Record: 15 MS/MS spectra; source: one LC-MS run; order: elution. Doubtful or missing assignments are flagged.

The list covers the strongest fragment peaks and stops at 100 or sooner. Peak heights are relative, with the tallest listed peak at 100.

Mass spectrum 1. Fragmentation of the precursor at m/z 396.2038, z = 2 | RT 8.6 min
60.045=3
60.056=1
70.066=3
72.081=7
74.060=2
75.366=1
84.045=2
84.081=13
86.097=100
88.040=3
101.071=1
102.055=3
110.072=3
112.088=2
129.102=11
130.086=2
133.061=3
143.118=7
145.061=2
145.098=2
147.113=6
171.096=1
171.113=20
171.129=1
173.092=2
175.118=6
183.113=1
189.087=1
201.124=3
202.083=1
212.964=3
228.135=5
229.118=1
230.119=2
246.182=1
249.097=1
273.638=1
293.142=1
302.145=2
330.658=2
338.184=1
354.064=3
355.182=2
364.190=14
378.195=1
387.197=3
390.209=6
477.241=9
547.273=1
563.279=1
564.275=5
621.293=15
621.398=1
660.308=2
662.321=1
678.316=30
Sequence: LGGSSGSAR 0.99
Modifications: none
Calculated monoisotopic mass: 790.3933 Da
Backbone bonds with an ion: 6 of 8
Fragment annotation: 60.045 Imm-S, 86.097 Imm-L/I, 112.088 Imm-R-NH3, 143.118 a2, 145.061 internal GS, 171.113 b2, 175.118 y1, 202.083 internal GGS, 228.135 b3, 230.119 y5-H2O^2+, 273.638 y6-H2O^2+, 302.145 y7-H2O^2+, 330.658 y8-H2O^2+, 387.197 parent-H2O^2+, 390.209 y4, 477.241 y5, 564.275 y6, 621.293 y7, 660.308 y8-H2O, 678.316 y8

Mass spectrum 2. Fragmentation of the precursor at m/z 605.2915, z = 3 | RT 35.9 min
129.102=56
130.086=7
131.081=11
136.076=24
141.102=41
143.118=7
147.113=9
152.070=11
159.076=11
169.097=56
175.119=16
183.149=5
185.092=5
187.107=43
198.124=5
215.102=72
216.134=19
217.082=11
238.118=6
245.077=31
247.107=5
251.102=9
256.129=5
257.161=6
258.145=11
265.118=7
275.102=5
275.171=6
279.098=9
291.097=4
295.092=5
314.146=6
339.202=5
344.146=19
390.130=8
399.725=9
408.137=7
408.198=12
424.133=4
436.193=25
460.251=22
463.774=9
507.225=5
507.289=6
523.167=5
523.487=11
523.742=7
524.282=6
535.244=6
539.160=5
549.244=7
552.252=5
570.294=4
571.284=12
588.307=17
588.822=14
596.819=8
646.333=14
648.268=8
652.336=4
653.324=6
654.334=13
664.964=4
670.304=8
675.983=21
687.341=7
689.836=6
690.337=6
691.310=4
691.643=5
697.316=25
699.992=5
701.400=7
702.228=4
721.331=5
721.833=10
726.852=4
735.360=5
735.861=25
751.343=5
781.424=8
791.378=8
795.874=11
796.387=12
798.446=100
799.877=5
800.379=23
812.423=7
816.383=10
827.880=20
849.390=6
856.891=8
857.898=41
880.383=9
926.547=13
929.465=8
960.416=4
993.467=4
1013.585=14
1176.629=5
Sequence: none found

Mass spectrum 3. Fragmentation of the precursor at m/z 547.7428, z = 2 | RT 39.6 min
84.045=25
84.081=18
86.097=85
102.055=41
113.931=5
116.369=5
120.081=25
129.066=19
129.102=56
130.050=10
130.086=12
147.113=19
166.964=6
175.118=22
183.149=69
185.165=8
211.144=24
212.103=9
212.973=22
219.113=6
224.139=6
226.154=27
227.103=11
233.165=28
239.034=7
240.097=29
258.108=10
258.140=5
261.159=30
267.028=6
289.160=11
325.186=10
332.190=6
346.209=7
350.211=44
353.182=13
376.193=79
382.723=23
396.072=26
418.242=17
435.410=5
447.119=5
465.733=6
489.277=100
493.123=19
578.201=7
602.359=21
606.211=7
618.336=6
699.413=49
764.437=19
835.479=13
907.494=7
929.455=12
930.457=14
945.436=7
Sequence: C(+47.98)DEPILSNR 0.85; else anything else 0.15
Modifications: trioxidation on C1
Calculated monoisotopic mass: 1093.4710 Da
Backbone bonds with an ion: 7 of 8
Fragment annotation: 84.045 Imm-E-H2O, 86.097 Imm-L/I, 102.055 Imm-E, 175.118 y1, 183.149 internal PI-CO, 211.144 internal PI, 227.103 internal EP, 239.034 a2, 267.028 b2, 289.160 y2, 350.211 y6^2+, 376.193 y3, 396.072 b3, 489.277 y4, 493.123 b4, 602.359 y5, 606.211 b5, 699.413 y6

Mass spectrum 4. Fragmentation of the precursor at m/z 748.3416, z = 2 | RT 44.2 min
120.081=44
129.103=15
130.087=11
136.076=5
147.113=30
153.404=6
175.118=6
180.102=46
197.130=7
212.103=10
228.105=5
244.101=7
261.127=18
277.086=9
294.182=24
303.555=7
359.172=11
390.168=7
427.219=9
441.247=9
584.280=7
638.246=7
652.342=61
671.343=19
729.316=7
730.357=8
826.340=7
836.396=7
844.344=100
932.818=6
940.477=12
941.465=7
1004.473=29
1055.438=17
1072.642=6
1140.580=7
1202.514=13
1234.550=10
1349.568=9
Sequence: AAADREDDPNFFK 0.99
Modifications: none
Calculated monoisotopic mass: 1494.6739 Da
Backbone bonds with an ion: 6 of 12
Fragment annotation: 120.081 Imm-F, 129.103 y1-H2O, 130.087 y1-NH3, 147.113 y1, 212.103 internal PN, 294.182 y2, 359.172 internal PNF, 441.247 y3, 584.280 y9^2+, 652.342 y5, 729.316 b7, 826.340 b8-H2O, 844.344 b8, 1055.438 b10, 1202.514 b11, 1349.568 b12

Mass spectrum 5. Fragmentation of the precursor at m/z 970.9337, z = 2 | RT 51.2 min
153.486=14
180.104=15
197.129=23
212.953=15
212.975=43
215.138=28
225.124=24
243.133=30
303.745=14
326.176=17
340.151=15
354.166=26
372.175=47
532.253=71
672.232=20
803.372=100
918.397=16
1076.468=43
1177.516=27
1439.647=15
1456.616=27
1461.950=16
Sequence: EIEIDYTGTDPSSPC(+71.04)NK at M+1 0.90
Modifications: propionamide on C15
Calculated monoisotopic mass: 1938.8517 Da
Backbone bonds with an ion: 7 of 16
Fragment annotation: 215.138 a2, 225.124 b2-H2O, 243.133 b2, 354.166 b3-H2O, 372.175 b3, 532.253 y4, 803.372 y7, 918.397 y8, 1076.468 y10, 1177.516 y11

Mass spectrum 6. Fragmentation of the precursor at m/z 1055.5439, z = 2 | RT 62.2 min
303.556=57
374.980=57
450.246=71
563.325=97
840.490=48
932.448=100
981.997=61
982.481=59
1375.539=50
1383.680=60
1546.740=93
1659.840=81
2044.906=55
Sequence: QALLHYLDFC(+71.04)QKQAFGR at M+1 0.60; else anything else 0.40
Fragment annotation: 450.246 y4, 563.325 b5, 981.997 y16-H2O^2+, 982.481 y16-NH3^2+, 1383.680 y11, 1546.740 y12, 1659.840 b13

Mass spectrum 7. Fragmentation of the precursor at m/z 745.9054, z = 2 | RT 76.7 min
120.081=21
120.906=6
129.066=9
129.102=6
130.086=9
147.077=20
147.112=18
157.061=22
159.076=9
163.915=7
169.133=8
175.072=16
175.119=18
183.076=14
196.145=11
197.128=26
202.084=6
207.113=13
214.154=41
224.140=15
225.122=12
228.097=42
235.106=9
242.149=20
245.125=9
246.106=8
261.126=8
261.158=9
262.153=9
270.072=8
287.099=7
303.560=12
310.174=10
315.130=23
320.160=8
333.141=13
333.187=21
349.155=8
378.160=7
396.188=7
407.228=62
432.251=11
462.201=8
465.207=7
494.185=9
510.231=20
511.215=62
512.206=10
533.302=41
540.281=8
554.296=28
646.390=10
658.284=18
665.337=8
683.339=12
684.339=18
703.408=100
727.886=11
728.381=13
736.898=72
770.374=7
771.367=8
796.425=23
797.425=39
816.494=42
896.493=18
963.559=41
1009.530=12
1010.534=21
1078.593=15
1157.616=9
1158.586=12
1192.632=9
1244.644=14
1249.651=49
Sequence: QLGNDFLGITVASR 0.99
Modifications: none
Calculated monoisotopic mass: 1489.7889 Da
Backbone bonds with an ion: 12 of 13
Fragment annotation: 120.081 Imm-F, 159.076 internal AS, 175.119 y1, 214.154 a2, 224.140 b2-H2O, 225.122 b2-NH3, 242.149 b2, 245.125 y2-NH3, 261.158 internal FL, 262.153 y2, 287.099 internal GND, 333.187 y3, 396.188 b4-NH3, 432.251 y4, 510.231 b5-H2O, 511.215 b5-NH3, 533.302 y5, 646.390 y6, 658.284 b6-NH3, 703.408 y7, 736.898 parent-H2O^2+, 770.374 b7-H2O, 771.367 b7-NH3, 816.494 y8, 963.559 y9, 1078.593 y10, 1192.632 y11, 1249.651 y12

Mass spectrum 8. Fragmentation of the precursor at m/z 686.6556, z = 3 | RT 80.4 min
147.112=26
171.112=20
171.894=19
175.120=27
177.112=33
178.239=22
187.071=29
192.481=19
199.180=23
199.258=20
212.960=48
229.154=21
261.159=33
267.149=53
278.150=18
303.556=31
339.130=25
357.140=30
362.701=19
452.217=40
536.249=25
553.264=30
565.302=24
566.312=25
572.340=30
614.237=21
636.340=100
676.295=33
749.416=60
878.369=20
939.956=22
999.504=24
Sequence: ADC(+71.04)TITMADSDLLALM(+15.99)TGK at M+1 0.90
Modifications: propionamide on C3 and oxidation on M16
Calculated monoisotopic mass: 2055.9527 Da
Backbone bonds with an ion: 8 of 18
Fragment annotation: 147.112 y1, 187.071 b2, 452.217 y4, 565.302 y5, 572.340 y6-CH4SO, 636.340 y6, 676.295 b6, 749.416 y7, 878.369 b8

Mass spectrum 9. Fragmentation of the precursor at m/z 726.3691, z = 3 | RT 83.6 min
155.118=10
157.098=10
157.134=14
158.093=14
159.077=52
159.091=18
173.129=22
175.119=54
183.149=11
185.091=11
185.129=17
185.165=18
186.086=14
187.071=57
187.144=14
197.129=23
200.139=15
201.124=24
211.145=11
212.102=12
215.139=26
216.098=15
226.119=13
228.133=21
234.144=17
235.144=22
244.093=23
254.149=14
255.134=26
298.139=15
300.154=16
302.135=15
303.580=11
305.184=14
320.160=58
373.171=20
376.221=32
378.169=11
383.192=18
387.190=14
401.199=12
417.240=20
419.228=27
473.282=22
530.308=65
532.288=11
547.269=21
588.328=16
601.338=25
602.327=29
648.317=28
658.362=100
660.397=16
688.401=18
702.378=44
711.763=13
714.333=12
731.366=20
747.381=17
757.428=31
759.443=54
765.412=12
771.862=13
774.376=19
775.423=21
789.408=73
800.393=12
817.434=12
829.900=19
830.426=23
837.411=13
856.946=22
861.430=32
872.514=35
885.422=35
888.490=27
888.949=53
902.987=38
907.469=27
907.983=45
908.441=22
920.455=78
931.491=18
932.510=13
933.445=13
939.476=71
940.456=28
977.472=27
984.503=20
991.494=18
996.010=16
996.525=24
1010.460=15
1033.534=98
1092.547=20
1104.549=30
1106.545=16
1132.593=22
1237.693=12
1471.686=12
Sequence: N(+0.98)ALTTQM(+15.99)YHDIIAALQAASK 0.95
Modifications: deamidation on N1 and oxidation on M7
Calculated monoisotopic mass: 2176.0834 Da
Backbone bonds with an ion: 11 of 19
Fragment annotation: 159.077 a2, 187.071 b2, 234.144 y2, 300.154 b3, 305.184 y3, 376.221 y4, 383.192 b4-H2O, 401.199 b4, 688.401 y7, 759.443 y8, 771.862 b14-H2O^2+, 829.900 y15-NH3^2+, 837.411 b15^2+, 856.946 y16-CH4SO^2+, 872.514 y9, 888.949 y16^2+, 907.469 y17-CH4SO^2+, 939.476 y17^2+, 996.010 y18^2+, 1237.693 y12, 1471.686 b13-H2O

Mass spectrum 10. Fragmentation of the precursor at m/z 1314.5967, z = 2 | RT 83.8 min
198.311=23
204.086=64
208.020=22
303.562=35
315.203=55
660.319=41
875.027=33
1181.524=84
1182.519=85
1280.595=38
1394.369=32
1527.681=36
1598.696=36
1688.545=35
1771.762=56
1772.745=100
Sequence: LLNNWDVC(+71.04)ADMVGTFTDTEDPAK at M+2 0.55; else anything else 0.45
Fragment annotation: 315.203 y3, 660.319 y6, 1181.524 y11, 1182.519 y11 iso1, 1280.595 y12, 1771.762 y16

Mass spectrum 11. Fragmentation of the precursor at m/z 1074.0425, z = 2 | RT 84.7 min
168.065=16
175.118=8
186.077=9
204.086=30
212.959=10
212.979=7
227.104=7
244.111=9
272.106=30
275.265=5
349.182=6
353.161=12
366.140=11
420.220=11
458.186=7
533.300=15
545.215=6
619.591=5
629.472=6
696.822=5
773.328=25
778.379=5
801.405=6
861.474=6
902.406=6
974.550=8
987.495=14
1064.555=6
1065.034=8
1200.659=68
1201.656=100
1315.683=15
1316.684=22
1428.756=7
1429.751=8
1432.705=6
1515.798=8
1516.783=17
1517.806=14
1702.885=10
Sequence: TAPC(+71.04)WSLDPELTNILASSR at M+2 0.99
Modifications: propionamide on C4
Calculated monoisotopic mass: 2144.0572 Da
Backbone bonds with an ion: 10 of 18
Fragment annotation: 175.118 y1, 349.182 y3, 420.220 y4, 458.186 internal PC(+71.04)W, 533.300 y5, 545.215 internal PC(+71.04)WS, 773.328 internal PC(+71.04)WSLD, 861.474 y8, 974.550 y9, 1200.659 y11, 1201.656 y11 iso1, 1315.683 y12, 1316.684 y12 iso1, 1428.756 y13, 1429.751 y13 iso1, 1515.798 y14

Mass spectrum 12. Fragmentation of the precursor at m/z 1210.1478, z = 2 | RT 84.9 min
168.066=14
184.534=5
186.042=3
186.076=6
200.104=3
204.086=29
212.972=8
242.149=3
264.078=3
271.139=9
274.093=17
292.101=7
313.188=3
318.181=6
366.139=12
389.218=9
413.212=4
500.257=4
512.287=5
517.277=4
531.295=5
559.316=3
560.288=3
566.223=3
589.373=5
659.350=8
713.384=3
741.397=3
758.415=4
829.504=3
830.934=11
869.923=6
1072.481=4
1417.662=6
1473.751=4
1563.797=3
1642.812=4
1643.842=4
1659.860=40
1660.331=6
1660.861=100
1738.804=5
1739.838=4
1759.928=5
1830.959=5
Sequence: FVAAQAAVPPAEELAFTDSLITR at M+2 0.90
Modifications: none
Calculated monoisotopic mass: 2416.2638 Da
Backbone bonds with an ion: 5 of 22
Fragment annotation: 242.149 internal VAA, 271.139 internal AAQ, 318.181 b3, 389.218 b4, 517.277 b5, 659.350 b7, 741.397 b8-NH3, 758.415 b8, 1659.860 y15, 1660.861 y15 iso1

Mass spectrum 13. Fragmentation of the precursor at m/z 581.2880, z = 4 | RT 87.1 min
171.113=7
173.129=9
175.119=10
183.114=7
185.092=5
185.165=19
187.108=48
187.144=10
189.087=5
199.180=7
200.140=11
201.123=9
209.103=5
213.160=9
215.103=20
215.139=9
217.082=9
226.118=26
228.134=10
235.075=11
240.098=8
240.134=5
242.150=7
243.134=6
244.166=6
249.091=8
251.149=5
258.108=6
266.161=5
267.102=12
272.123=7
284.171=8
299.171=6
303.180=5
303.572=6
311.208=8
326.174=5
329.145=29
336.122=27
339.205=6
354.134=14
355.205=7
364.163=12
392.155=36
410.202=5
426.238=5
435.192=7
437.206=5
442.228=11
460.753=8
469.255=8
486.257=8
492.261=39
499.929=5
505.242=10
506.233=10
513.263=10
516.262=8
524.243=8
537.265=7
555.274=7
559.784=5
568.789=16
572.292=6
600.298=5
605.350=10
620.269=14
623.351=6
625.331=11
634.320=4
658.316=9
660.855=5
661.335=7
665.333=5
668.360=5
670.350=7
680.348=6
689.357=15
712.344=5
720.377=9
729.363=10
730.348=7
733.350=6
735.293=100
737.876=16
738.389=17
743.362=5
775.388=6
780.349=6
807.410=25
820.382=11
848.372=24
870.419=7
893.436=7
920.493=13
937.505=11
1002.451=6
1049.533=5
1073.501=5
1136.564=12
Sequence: no reliable match

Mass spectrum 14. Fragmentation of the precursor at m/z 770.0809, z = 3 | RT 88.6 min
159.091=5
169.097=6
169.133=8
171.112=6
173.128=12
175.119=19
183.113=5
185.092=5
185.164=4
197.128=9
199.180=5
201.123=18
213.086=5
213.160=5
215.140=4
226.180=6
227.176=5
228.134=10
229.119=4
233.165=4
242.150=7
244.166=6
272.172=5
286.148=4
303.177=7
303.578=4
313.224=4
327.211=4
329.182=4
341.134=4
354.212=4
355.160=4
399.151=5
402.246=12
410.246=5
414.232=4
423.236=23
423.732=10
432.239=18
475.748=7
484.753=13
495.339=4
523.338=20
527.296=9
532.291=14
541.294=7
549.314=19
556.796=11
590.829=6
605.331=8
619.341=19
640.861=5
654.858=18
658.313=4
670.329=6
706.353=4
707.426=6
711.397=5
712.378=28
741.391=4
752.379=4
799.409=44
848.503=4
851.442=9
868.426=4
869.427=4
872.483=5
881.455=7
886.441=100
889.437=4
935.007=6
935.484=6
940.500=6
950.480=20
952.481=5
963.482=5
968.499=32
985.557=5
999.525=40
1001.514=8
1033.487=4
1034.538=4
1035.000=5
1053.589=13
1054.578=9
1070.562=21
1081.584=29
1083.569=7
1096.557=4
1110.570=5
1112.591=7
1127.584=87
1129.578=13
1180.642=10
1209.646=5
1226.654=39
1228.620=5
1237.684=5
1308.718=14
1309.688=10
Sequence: LGRPVPSC(+71.04)SIVGAISSYFVQR at M+1 0.99
Modifications: propionamide on C8
Calculated monoisotopic mass: 2306.2205 Da
Backbone bonds with an ion: 16 of 20
Fragment annotation: 169.133 internal PV-CO, 171.112 b2, 173.128 internal SI-CO, 175.119 y1, 183.113 internal SI-H2O, 185.092 internal PS, 185.164 internal IV-CO, 197.128 internal PV, 201.123 internal SI, 213.160 internal IV, 228.134 internal VQ, 242.150 internal GAI, 286.148 y2-NH3, 303.177 y2, 327.211 b3, 329.182 internal GAIS, 354.212 b7^2+, 402.246 y3, 475.748 b9-H2O^2+, 484.753 b9^2+, 495.339 a5, 523.338 b5, 532.291 y4-NH3, 541.294 b10^2+, 549.314 y4, 590.829 b11^2+, 619.341 b12^2+, 654.858 b13^2+, 707.426 b7, 711.397 b14^2+, 712.378 y5, 799.409 y6, 868.426 y7-H2O, 869.427 y7-H2O iso1, 886.441 y7, 940.500 a9, 950.480 b9-H2O, 968.499 b9, 999.525 y8, 1053.589 a10, 1070.562 y9, 1081.584 b10, 1127.584 y10, 1180.642 b11, 1226.654 y11, 1308.718 b13

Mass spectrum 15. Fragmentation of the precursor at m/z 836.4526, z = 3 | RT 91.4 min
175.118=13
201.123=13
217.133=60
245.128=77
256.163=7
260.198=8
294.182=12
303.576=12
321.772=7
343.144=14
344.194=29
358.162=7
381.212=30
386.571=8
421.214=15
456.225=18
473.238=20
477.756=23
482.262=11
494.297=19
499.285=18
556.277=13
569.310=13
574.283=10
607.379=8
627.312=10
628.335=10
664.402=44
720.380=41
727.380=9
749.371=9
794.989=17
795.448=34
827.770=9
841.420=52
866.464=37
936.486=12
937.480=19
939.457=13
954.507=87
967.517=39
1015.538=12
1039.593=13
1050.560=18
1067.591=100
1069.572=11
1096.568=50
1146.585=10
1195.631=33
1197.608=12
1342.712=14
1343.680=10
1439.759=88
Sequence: KLEQPMNLIPFVETAMGLLSFK at M+1 0.99
Modifications: none
Calculated monoisotopic mass: 2505.3375 Da
Backbone bonds with an ion: 15 of 21
Fragment annotation: 201.123 internal LS, 217.133 internal PF-CO, 245.128 internal PF, 294.182 y2, 343.144 internal PMN, 344.194 internal PFV, 381.212 y3, 421.214 b7^2+, 456.225 internal PMNL, 473.238 internal PFVE, 477.756 b8^2+, 482.262 b4-NH3, 494.297 y4, 499.285 b4, 569.310 internal PMNLI, 574.283 internal PFVET, 607.379 y5, 664.402 y6, 720.380 y13^2+, 727.380 b6, 795.448 y7, 841.420 b7, 936.486 b8-H2O, 937.480 b8-NH3, 954.507 b8, 967.517 y9, 1039.593 a9, 1050.560 b9-NH3, 1067.591 b9, 1096.568 y10, 1195.631 y11, 1342.712 y12, 1439.759 y13

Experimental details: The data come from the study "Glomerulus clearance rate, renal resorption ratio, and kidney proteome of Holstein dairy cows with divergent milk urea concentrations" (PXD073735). Derived from Bos taurus. Kidney cortex and medulla powder was lysed, separated by SDS-PAGE, and each lane cut into 10 slices for in-gel trypsin digestion. Peptides were run on EASY-nLC 1200 C18 nanoLC with a Q Exactive HF Orbitrap; slice data merged per animal. Conditions of this sample: strain: German Holstein; material: kidney cortex and medulla; medium: total mixed ration, 15% crude protein. Peptides were produced with trypsin as the protease. Measured on Q Exactive HF.